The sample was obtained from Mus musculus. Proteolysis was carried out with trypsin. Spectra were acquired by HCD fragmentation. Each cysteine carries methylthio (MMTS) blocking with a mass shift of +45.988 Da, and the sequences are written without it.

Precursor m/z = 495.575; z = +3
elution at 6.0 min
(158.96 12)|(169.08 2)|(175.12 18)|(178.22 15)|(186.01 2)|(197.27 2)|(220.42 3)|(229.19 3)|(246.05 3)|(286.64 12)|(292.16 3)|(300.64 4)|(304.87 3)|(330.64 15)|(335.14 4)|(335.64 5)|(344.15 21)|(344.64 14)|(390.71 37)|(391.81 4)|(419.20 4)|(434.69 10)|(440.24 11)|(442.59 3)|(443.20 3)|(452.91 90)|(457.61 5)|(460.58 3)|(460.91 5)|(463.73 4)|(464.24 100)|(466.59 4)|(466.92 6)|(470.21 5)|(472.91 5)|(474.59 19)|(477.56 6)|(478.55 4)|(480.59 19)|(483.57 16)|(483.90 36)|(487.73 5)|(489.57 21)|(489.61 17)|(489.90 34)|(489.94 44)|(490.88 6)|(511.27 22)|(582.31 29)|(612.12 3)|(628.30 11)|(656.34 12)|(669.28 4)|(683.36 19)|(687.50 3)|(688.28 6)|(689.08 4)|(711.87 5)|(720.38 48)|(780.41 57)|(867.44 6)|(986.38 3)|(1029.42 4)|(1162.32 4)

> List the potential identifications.
QTHNHSPTAAQHR
Probability: 99%

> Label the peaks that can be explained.
175.12 (y1+) | 300.64 (b5-H2O++) | 344.15 (b6-H2O++) | 344.64 (b6-NH3++) | 390.71 (y7++) | 419.20 (y11+++) | 440.24 (y3+) | 443.20 (b8-H2O++) | 487.73 (b9++) | 489.57 (p-H2O+++) | 489.90 (p-NH3+++) | 511.27 (y4+) | 582.31 (y5+) | 628.30 (y11++) | 683.36 (y6+) | 688.28 (b6-NH3+) | 780.41 (y7+) | 867.44 (y8+)